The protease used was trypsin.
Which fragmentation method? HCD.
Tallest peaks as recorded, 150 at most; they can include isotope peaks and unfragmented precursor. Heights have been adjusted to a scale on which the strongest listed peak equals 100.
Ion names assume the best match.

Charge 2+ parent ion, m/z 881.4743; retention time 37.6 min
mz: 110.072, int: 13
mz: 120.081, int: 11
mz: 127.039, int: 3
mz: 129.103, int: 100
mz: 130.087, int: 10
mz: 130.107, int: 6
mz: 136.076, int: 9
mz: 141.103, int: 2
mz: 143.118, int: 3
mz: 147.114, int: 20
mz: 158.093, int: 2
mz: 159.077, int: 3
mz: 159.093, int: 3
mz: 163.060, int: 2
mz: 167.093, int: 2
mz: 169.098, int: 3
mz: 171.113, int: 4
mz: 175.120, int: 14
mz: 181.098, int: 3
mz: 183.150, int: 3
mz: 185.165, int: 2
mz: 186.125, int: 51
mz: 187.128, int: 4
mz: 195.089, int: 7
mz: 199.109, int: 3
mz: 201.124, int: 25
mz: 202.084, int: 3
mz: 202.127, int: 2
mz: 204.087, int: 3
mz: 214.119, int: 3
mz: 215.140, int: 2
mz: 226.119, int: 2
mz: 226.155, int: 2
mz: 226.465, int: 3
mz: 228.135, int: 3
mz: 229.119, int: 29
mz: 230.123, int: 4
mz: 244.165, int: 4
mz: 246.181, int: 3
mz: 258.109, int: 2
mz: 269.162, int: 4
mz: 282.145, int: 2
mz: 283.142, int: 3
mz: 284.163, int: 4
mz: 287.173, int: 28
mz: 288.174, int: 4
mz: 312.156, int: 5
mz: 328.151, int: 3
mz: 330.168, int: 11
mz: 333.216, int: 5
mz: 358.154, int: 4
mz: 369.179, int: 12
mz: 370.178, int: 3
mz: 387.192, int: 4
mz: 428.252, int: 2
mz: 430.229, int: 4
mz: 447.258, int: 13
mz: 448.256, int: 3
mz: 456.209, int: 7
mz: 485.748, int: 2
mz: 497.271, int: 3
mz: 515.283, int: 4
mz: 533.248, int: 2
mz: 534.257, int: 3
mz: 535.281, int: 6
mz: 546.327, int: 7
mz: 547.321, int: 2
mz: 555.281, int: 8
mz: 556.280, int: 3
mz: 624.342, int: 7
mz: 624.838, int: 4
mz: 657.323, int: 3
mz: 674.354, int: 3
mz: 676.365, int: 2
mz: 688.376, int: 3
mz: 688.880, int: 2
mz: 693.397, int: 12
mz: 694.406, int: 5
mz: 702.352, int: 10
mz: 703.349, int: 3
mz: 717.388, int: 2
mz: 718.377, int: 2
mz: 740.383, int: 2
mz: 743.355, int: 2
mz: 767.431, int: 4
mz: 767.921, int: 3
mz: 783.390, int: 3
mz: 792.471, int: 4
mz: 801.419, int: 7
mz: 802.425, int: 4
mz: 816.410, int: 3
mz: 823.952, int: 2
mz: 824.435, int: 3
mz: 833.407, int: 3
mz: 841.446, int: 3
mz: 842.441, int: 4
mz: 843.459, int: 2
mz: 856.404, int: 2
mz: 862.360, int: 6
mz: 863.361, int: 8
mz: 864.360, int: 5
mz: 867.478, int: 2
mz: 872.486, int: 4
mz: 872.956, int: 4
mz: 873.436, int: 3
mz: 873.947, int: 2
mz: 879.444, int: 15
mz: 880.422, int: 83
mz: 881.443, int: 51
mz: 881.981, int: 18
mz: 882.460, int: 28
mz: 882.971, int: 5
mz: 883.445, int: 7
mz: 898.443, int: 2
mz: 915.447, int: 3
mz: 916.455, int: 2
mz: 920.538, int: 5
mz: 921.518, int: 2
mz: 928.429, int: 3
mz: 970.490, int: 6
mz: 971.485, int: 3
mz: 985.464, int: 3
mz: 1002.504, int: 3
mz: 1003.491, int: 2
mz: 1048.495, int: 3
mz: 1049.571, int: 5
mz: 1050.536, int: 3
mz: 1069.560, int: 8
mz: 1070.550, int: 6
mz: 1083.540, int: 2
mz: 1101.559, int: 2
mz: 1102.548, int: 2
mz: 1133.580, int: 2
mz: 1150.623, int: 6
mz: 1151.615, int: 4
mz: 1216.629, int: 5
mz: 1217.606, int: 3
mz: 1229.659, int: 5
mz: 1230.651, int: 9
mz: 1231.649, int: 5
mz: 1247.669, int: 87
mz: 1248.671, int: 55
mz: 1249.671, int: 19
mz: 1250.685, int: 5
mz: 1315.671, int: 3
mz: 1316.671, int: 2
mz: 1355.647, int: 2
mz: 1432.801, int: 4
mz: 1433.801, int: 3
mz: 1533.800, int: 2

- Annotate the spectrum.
  y1 +K 147.114
y2 +V 246.181
y3 +S 333.216
y4 +N 447.258
y5 +V 546.327
y6 +F 693.397
y7 +V 792.471
y8 +Q 920.538
y9 +E 1049.571
y10 +T 1150.623
y11 +P 1247.669
y11²⁺ 624.342
y12²⁺ +K 688.376
y13 +G 1432.801
y14²⁺ +T 767.431
y15²⁺ +L 823.952
b2 +DL 229.119
b3 +T 330.168
b4 +G 387.192
b5 +K 515.283
b8 +PTE 842.441
b9 +Q 970.490
b9²⁺ 485.748
b10 +V 1069.560
b10²⁺ 535.281
b11 +F 1216.629
b12 +V 1315.671
y1-H2O 129.103
y1-NH3 130.087
y4-NH3 430.229
y6-NH3 676.365
y10-NH3 1133.580
y11-H2O 1229.659
y11-NH3 1230.651
b3-H2O 312.156
b4-H2O 369.179
b5-H2O 497.271
b8-H2O 824.435
a2 201.124
precursor-H2O²⁺ 872.486
precursor-NH3²⁺ 872.956
int(TG) 159.077
int(PT-CO) 171.113
int(PT-H2O) 181.098
int(GK) 186.125
int(PT) 199.109
int(NS) 202.084
int(VN) 214.119
int(LT) 215.140
int(KP) 226.155
int(QV) 228.135
int(EQ) 258.109
int(TGK-H2O) 269.162
int(TGK) 287.173
int(PTE) 328.151
int(PTEQ) 456.209
int(PTEQV) 555.281
int(PTEQVF) 702.352
F immonium 120.081
y1-H2O M+1 130.107
int(GK) M+1 187.128
a2 M+1 202.127
b2 M+1 230.123
int(TGK) M+1 288.174
int(PTEQV) M+1 556.280
y11²⁺ M+1 624.838
y12²⁺ M+1 688.880
y6 M+1 694.406
int(PTEQVF) M+1 703.349
y11-NH3 M+1 1231.649
y11 M+1 1248.671
y11 M+2 1249.671
b12 M+1 1316.671
y13 M+1 1433.801

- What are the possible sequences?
  DLTGKPTEQVFVNSVK
Chance of being right: 99%

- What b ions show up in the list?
  b2, b3, b4, b5, b8, b9, b10, b11 and b12.